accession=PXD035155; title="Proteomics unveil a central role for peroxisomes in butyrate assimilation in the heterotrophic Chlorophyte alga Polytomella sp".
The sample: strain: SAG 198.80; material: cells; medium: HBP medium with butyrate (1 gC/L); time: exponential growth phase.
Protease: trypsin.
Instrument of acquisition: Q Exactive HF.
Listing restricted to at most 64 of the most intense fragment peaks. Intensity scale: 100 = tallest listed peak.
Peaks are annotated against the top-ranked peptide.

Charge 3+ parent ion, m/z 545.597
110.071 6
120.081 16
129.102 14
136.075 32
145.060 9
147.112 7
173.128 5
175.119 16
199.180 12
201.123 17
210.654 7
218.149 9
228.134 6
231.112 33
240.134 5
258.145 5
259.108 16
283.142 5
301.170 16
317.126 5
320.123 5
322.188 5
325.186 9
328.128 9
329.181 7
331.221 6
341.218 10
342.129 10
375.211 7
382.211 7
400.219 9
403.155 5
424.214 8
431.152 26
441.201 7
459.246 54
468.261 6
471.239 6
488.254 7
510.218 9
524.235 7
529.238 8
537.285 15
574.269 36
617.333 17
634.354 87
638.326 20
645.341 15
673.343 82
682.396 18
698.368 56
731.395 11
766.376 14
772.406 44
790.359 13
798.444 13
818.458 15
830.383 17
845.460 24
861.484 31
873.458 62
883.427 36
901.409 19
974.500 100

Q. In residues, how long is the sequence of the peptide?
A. 14 residues in total.

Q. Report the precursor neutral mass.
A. Neutral mass = 3 × (m/z − 1.00728) = 1633.769 Da.

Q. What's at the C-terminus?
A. R = arginine.

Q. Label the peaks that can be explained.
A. {"175.119": "y1", "322.188": "y2", "459.246": "y3", "574.269": "y4", "673.343": "y5", "772.406": "y6", "873.458": "y7", "974.500": "y8", "537.285": "y9^2", "342.129": "int PDE", "110.071": "H immonium", "120.081": "F immonium", "136.075": "Y immonium"}

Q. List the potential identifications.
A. YGPDEVTTVVDHFR (99%)

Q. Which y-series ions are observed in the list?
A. y1, y2, y3, y4, y5, y6, y7, y8 and y9.

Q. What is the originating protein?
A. RCK N-terminal domain-containing protein (PPAR00522_LOCUS7322, A0A7S0UW91, Polytomella parva), residues 691 to 704; it is shared, with other genes numbering 1.

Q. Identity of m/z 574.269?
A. The signal at m/z 574.269 corresponds to y4, namely the last 4 residues (DHFR), charge 1+.